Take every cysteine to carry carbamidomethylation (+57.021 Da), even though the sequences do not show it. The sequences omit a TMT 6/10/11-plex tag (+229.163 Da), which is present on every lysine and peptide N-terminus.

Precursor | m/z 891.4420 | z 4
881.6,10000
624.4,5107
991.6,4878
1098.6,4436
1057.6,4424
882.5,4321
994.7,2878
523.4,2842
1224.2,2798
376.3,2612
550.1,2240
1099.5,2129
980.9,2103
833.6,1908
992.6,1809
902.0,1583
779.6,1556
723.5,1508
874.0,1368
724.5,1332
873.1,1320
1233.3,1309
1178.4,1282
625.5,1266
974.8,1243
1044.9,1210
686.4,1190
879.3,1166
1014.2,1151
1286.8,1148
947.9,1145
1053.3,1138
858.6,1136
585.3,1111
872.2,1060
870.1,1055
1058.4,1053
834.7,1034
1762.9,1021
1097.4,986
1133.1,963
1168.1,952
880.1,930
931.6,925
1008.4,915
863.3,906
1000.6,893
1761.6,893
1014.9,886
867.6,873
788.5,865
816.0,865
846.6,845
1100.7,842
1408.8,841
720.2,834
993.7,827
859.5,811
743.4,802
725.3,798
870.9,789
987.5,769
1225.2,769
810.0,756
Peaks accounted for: y1 (376.3), y2 (523.4), y7^2 (550.1), y3 (624.4), y3 iso1 (625.5), y4 (723.5), b12^2 (788.5), b5 (833.6), b5 iso1 (834.7), b13^2 (881.6), b15^2 (987.5), b7 (991.6), b7 iso1 (992.6), y14^2 (994.7), b16^2 (1053.3), y7 (1098.6), y7 iso1 (1099.5), b17^2 (1133.1), b19-H2O^2 (1224.2), b19^2 (1233.3), y19^2 (1286.8)
Match: IFETLGTPTEEQWPDMCSLPDYVTFK
Confidence: good
Not ruled out: nothing close
Mods: only the fixed ones; Chemical formula: C157[13C]8H246N32[15N]2O49S2; Calculated mass: 3561.7453 Da; Intensity explained: 51%; From protein: Cyclin-dependent kinase 7 (CDK7, P50613); Residues: 225-250

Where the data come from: The sample is from Homo sapiens. The peptides come from proteins digested with trypsin. The spectra come from Orbitrap Fusion Lumos, and fragmentation was by CID. Expect fragment mass errors of up to 0.5 m/z.